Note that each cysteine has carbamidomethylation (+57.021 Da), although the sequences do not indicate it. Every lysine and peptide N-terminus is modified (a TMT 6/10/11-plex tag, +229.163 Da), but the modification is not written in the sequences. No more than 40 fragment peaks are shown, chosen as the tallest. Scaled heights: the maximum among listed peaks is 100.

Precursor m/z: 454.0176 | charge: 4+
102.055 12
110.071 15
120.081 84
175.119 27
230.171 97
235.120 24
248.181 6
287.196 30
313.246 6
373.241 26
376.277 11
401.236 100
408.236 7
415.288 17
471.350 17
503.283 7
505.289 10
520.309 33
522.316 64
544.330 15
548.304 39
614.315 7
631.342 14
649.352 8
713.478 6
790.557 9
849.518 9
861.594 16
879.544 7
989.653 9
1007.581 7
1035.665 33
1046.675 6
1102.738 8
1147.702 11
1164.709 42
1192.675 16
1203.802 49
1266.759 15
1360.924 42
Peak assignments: y(1) +R (175.119) | y(4) +PHI (522.316) | y(7) +GKV (1035.665) | y(8) +E (1164.709) | b(1) +G (287.196) | b(2) +N (401.236) | b(3) +F (548.304) | b(4) +T (649.352) | b(7) +EGK (1192.675) | y(3)-NH3 (408.236) | y(4)-NH3 (505.289) | b(4)-H2O (631.342) | a(2) (373.241) | a(3) (520.309) | internal PH (235.120) | internal GK (415.288) | internal EGK (544.330) | Imm-E (102.055) | Imm-H (110.071) | Imm-F (120.081) | cleaved tag (230.171)
Best candidate: GNFTEGKVPHIR - 99%
Bonds covered: 8 of 11
Species: Homo sapiens
Neutral mass: 1812.041 Da

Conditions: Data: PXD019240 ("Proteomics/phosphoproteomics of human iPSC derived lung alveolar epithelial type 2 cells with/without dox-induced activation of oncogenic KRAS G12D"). The sample derives from Homo sapiens. Sample conditions: strain: iPSC line with NKX2-1 GFP and SFTPC tdTomato reporters; material: iPSC-derived alveolar epithelial type 2 cells; genotype: doxycycline-inducible KRAS G12D in AAVS1; extract: whole proteome; tmt mix: doxycycline vs vehicle. Enzymatic digestion was performed using trypsin. Spectra were acquired on Q Exactive HF-X. Charge deconvolution was applied to those fragments whose charge was readable.